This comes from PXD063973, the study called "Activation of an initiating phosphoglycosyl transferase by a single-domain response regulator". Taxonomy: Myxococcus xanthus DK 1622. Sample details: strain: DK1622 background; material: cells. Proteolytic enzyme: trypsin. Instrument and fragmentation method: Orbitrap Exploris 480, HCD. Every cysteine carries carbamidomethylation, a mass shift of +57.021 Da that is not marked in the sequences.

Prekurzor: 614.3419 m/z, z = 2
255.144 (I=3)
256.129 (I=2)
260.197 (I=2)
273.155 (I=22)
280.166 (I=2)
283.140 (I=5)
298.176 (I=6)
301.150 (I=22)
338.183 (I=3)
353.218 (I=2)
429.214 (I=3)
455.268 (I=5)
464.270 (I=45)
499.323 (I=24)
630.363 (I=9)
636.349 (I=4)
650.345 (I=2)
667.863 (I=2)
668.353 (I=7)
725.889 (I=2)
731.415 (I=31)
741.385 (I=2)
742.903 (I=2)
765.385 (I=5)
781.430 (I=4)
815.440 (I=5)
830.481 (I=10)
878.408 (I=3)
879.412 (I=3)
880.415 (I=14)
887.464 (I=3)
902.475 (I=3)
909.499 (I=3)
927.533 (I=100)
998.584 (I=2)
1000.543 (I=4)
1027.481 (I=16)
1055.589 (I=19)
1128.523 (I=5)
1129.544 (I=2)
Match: TAGAPVTMPAALK, probability 99%
Mass error: -0.0 ppm; Intensity explained: 75%; Bonds covered: 7 of 12; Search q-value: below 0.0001; From protein: Oxidoreductase (MXAN_0138, Q1DG02); Taxon: Myxococcus xanthus; Observed mass: 1226.669 Da; Stretches of unproven order: T1-A2, G3-A4, P9-A11, L12-K13
Fragment matches: {"y2+": 260.197, "a4+": 273.155, "int(PVT-H2O)": 280.166, "b4-H2O+": 283.140, "int(PVT)": 298.176, "b4+": 301.150, "int(PAAL)": 353.218, "int(PVTM)": 429.214, "y9-H2O++": 455.268, "y9++": 464.270, "y5+": 499.323, "y6+": 630.363, "y7+": 731.415, "y8+": 830.481, "y9+": 927.533, "y11+": 1055.589}
Probable co-eluting peptide: VTFDENALYR (2+), giving y2+ 338.183, y5+ 636.349, y6+ 765.385, y7+ 880.415, y8+ 1027.481